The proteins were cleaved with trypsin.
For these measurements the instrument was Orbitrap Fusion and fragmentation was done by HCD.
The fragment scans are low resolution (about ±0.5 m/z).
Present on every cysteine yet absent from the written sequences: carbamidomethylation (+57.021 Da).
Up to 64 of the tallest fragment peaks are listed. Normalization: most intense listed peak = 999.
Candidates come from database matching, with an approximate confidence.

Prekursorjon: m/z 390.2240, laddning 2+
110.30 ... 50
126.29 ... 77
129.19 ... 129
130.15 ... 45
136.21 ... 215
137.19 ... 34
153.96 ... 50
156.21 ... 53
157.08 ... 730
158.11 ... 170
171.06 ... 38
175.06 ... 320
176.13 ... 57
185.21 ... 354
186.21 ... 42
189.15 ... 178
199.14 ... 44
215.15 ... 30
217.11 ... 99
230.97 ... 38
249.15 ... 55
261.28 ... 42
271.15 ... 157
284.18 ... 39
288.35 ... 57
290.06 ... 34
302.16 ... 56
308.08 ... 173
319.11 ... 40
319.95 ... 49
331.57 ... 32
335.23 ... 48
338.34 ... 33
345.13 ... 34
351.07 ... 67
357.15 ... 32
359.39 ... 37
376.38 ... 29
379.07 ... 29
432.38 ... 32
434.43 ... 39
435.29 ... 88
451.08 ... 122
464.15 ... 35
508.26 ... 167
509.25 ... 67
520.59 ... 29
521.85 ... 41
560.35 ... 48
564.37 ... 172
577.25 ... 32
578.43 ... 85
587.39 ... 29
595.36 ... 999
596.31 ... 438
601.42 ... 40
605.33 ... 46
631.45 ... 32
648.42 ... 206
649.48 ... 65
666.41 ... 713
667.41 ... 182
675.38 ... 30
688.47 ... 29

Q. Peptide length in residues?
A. Number of residues: 7.

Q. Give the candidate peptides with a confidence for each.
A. IASGYLR, 0.98

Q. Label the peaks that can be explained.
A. {"175.06": "y1", "288.35": "y2", "451.08": "y3", "508.26": "y4", "595.36": "y5", "666.41": "y6", "185.21": "b2", "605.33": "b6", "271.15": "y2-NH3", "578.43": "y5-NH3", "648.42": "y6-H2O", "587.39": "b6-H2O", "157.08": "a2", "136.21": "immonium Y", "509.25": "y4 13C", "596.31": "y5 13C", "667.41": "y6 13C"}